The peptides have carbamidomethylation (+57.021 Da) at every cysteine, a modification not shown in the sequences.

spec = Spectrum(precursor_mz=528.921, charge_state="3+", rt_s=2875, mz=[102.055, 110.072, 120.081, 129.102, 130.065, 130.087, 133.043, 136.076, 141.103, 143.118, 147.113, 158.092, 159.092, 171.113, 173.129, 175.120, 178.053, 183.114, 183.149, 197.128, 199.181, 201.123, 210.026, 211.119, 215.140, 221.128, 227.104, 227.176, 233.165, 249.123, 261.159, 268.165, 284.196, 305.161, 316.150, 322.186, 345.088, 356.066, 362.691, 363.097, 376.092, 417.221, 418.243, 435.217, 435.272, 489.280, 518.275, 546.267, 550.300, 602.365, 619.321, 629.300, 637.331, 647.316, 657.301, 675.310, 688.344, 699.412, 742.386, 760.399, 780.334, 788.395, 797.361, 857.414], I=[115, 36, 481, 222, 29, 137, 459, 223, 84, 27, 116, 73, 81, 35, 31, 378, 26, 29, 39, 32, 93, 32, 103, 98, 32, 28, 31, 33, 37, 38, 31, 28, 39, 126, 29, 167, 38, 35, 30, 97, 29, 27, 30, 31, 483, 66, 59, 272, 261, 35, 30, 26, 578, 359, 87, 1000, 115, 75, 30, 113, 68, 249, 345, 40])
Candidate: (ac)-ARFEELCSDLFR
Confidence: 99%
Other possibilities: none close
PTMs: acetylation on the N-terminus; Theoretical neutral mass: 1583.7402 Da; Cleavages seen: 9 of 11; Neutral mass: 1583.741 Da
Fragment assignments:
* 175.120 = y1
* 322.186 = y2
* 435.272 = y3
* 550.300 = y4
* 637.331 = y5
* 797.361 = y6
* 417.221 = b3
* 546.267 = b4
* 675.310 = b5
* 788.395 = b6
* 158.092 = y1-NH3
* 305.161 = y2-NH3
* 418.243 = y3-NH3
* 619.321 = y5-H2O
* 780.334 = y6-NH3
* 657.301 = b5-H2O
* 518.275 = a4
* 647.316 = a5
* 760.399 = a6
* 233.165 = internal-LF-CO
* 261.159 = internal-LF
* 316.150 = internal-SDL
* 345.088 = internal-CSD-H2O
* 363.097 = internal-CSD
* 102.055 = imm E
* 120.081 = imm F
* 133.043 = imm C(cam)

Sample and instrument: Organism(s): Homo sapiens. Digest: trypsin. MS2 fragmentation method: HCD.